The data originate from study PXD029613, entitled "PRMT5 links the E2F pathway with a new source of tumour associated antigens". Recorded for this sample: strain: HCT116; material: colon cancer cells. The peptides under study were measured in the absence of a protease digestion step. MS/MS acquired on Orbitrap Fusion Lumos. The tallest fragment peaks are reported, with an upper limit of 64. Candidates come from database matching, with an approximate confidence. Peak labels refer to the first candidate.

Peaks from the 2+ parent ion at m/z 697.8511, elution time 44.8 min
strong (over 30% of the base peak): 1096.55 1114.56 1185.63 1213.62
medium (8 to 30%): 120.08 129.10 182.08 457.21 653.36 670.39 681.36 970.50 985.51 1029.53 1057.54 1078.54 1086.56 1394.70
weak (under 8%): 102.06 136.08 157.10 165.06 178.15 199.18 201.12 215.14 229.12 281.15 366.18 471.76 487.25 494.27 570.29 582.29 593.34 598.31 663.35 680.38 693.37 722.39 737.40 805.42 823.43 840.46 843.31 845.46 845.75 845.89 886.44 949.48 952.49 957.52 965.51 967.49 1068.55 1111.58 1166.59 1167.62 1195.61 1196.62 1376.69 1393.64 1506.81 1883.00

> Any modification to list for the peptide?
No modifications to list.

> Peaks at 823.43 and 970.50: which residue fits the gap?
Measured gap 147.07 versus residue mass 147.07: a match to phenylalanine (F).

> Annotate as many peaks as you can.
y(1) +Y 182.08; y(2) +V 281.15; y(9) 1029.53; y(10) +H 1166.59; b(2) +VE 229.12; b(3) +H 366.18; b(4) +K 494.27; b(5) +V 593.34; b(6) +E 722.39; b(7) +T 823.43; b(8) +F 970.50; b(9) +S 1057.54; b(10) +G 1114.56; b(11) +V 1213.62; b(7)-H2O 805.42; b(8)-H2O 952.49; b(10)-H2O 1096.55; b(11)-H2O 1195.61; b(11)-H2O++ 598.31; a(2) 201.12; a(10) 1086.56; a(11) 1185.63; parent 1394.70; internal-GV-CO 129.10; internal-GV 157.10; imm(E) 102.06; imm(F) 120.08; imm(Y) 136.08; b(11)-H2O M+1 1196.62

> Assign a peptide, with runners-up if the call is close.
  VEHKVETFSGVY, probability 99%

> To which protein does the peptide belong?
Small ribosomal subunit protein eS7 (RPS7, P62081), residues 166 to 177.